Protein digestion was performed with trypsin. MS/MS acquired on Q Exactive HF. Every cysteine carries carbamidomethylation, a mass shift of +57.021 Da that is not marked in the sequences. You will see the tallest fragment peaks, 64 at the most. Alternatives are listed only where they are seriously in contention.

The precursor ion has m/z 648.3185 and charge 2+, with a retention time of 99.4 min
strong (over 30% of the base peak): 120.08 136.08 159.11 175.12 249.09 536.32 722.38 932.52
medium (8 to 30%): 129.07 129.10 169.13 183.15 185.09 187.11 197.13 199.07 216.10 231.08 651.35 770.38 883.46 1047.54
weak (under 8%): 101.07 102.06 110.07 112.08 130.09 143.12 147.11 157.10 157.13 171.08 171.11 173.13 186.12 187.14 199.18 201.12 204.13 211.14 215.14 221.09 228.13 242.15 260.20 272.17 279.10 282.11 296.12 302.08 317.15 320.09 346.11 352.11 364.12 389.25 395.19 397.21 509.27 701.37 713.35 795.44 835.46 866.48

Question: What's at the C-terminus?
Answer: Arginine, written R.

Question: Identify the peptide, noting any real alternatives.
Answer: M(ox)TDPIADFLTR
Confidence: 99%

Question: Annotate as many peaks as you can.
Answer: 120.08 -> Imm-F | 175.12 -> y1 | 183.15 -> int(PI-CO) | 185.09 -> b2-CH4SO | 187.14 -> int(LT-CO) | 197.13 -> int(LT-H2O) | 211.14 -> int(PI) | 215.14 -> int(LT) | 221.09 -> a2 | 231.08 -> b2-H2O | 249.09 -> b2 | 346.11 -> b3-H2O | 364.12 -> b3 | 389.25 -> y3 | 397.21 -> int(DPIA) | 536.32 -> y4 | 651.35 -> y5 | 722.38 -> y6 | 835.46 -> y7 | 932.52 -> y8 | 1047.54 -> y9

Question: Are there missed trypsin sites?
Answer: No site was missed.

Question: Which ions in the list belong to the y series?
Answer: y1, y3, y4, y5, y6, y7, y8 and y9.

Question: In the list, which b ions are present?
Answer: b2 and b3.